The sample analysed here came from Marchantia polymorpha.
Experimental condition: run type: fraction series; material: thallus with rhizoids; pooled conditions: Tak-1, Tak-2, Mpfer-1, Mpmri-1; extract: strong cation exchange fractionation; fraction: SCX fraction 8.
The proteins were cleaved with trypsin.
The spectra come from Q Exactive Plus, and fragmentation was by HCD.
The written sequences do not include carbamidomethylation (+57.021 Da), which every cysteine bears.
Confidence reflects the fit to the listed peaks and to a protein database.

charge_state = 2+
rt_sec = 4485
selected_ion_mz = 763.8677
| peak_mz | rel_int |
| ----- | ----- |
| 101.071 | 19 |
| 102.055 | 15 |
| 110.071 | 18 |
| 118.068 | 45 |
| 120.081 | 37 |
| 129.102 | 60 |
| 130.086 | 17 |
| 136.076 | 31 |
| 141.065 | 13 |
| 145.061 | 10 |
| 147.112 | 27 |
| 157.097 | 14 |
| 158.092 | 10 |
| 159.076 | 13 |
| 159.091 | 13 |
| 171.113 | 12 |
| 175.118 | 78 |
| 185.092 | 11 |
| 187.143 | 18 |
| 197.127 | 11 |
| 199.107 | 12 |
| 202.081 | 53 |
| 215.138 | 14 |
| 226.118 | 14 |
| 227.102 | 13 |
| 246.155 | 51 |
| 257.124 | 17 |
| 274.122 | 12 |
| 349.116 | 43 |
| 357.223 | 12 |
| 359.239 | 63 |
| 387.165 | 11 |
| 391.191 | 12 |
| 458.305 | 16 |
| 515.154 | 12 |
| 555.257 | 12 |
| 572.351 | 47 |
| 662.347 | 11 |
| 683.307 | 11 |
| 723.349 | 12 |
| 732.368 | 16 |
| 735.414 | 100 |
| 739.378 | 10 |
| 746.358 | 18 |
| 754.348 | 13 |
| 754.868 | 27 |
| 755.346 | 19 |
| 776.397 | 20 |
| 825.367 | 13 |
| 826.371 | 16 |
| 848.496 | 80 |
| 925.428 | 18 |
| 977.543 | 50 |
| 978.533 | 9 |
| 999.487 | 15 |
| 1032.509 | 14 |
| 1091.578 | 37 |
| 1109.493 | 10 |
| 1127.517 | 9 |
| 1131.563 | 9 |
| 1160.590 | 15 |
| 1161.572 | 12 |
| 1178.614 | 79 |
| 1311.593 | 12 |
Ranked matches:
1. SGGM(ox)SNELYNVLAR [99%]
Chemical formula: C63H103N19O23S
Share of listed intensity explained: 54%
Bond coverage: 12 of 13
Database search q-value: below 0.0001
Neutral mass: 1525.721 Da
Order not shown by the fragments: S1-G2
Fragment annotation:
175.118	y1
246.155	y2
359.239	y3
458.305	y4
572.351	y5
735.414	y6
848.496	y7
977.543	y8
1091.578	y9
1178.614	y10
145.061	b2
202.081	b3
349.116	b4
158.092	y1-17
1160.590	y10-18
1161.572	y10-17
754.868	p-18^2
755.346	p-17^2
102.055	imm. E
136.076	imm. Y